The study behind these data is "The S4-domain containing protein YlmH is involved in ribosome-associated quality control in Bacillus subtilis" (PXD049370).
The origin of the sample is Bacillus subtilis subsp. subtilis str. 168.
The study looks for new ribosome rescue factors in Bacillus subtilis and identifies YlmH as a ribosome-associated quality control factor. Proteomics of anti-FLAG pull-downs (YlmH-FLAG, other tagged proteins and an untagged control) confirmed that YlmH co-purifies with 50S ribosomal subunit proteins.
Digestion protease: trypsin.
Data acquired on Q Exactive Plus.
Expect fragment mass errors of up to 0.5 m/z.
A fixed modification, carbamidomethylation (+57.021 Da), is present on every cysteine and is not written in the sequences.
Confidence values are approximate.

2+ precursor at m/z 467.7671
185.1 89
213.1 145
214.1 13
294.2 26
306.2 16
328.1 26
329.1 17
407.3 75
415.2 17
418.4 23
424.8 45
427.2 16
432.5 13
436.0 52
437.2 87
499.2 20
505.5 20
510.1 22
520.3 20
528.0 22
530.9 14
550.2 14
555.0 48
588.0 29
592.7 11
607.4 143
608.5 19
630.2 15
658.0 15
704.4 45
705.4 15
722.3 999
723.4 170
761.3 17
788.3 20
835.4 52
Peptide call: VLDSILM(ox)K [99%]
Molecular formula: C41H75N9O13S
Calculated monoisotopic mass: 933.5205 Da
Bond coverage: 7 of 7
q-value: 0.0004
Source protein: Signal transduction histidine-protein kinase/phosphatase DegS (degS, P13799)
Taxon: Bacillus subtilis
Observed mass: 933.520 Da
Residues whose order the peaks leave open: none
Explained peaks:
ion	m/z
y6	722.3
y6 iso1	723.4
b2	213.1
y5	607.4
a2	185.1
y3	407.3
y7	835.4
y6-H2O	704.4
y2	294.2
b3	328.1
y7^2+	418.4
b5-H2O	510.1
y4	520.3
b7	788.3
y5 iso1	608.5
b4	415.2
y6-H2O iso1	705.4